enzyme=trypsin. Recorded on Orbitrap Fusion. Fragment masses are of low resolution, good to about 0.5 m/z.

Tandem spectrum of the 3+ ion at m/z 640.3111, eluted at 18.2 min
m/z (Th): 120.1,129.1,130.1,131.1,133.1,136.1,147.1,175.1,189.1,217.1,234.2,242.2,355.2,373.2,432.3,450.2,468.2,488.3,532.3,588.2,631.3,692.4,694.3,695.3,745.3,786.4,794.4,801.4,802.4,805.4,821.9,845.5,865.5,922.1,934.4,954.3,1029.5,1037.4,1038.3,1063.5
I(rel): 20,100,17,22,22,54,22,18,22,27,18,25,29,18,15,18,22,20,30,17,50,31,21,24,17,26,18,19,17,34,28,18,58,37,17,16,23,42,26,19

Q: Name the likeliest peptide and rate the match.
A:
  KITELGYC[+57.0215]C[+57.0215]YYIHAK: 99%

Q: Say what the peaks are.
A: y1-18 129.1, imm Y 136.1, y5 631.3, b7 805.4, y3 355.2, b2 242.2, y1 147.1, y4 468.2, y4-18 450.2, y6 794.4, y7 954.3

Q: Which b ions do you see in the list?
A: b2 and b7.

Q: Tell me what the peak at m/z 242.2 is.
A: The signal at m/z 242.2 corresponds to b2, namely the first 2 residues (KI), charge 1+.